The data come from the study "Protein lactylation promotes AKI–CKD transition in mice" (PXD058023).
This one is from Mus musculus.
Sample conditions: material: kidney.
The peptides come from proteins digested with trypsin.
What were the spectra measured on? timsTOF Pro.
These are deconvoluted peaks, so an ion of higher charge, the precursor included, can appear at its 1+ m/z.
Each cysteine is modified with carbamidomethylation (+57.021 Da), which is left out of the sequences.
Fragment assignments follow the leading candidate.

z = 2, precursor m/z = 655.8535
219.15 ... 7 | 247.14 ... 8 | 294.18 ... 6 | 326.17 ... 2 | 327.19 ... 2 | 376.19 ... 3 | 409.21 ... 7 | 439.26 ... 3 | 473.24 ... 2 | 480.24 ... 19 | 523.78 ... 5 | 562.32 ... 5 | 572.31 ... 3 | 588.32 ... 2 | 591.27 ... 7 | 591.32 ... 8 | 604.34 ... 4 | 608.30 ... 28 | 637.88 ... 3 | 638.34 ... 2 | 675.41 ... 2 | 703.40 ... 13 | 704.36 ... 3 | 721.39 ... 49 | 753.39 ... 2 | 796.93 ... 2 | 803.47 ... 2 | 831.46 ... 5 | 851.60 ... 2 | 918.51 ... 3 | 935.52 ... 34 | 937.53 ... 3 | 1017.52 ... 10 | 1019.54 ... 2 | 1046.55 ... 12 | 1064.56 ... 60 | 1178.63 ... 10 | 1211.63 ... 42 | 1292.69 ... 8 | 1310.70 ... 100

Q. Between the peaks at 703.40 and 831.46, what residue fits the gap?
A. gap=128.06; residue=glutamine (Q); residue mass=128.06

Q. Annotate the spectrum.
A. y2 = 294.18; y3 = 409.21; y4 = 480.24; y5 = 608.30; y6 = 721.39; y7 = 935.52; y8 = 1064.56; y9 = 1211.63; b2 = 247.14; b3 = 376.19; b5 = 703.40; b6 = 831.46; b8 = 1017.52; y5-NH3 = 591.27; y6-NH3 = 704.36; y8-H2O = 1046.55; y8-H2O++ = 523.78; b4-H2O = 572.31; a2 = 219.15; a5 = 675.41; a6 = 803.47; prec = 1310.70

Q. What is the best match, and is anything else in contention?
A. VFEK(hib)LQADFK (confidence 0.90)

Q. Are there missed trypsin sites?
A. The peptide contains none.